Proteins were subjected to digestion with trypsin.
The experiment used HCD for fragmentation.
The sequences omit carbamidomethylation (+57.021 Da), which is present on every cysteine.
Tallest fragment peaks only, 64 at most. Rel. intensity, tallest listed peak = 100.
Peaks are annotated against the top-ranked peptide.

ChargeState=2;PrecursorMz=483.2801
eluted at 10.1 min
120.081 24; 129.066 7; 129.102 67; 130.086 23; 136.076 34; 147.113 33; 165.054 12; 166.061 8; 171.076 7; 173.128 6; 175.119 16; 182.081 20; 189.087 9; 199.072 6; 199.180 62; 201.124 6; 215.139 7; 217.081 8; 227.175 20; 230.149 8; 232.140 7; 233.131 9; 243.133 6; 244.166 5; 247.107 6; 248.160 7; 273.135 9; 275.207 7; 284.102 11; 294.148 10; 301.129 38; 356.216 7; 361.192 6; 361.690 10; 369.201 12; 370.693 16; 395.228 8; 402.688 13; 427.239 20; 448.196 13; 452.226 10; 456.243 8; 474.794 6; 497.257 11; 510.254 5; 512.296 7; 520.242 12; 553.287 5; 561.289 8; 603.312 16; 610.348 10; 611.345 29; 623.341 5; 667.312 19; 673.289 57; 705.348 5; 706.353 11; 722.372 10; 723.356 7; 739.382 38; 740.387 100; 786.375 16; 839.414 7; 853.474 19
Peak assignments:
- 175.12: y1 +R
- 232.14: y2 +G
- 369.20: y3 +H
- 497.26: y4 +Q
- 610.35: y5 +I
- 739.38: y6 +E
- 227.18: b2 +II
- 356.22: b3 +E
- 722.37: y6-NH3
- 361.19: y6-H2O++
- 199.18: a2
Proposed peptide: IIEIQHGR - 99%
Calculated monoisotopic mass: 964.5454 Da
Explained intensity: 19%
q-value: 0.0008
Probably mixed in: TDQHKTDLDFTK (3+), giving y1 147.11, b2 217.08, y2 248.16, y3 395.23, y4 510.25, y5 623.34, y7 839.41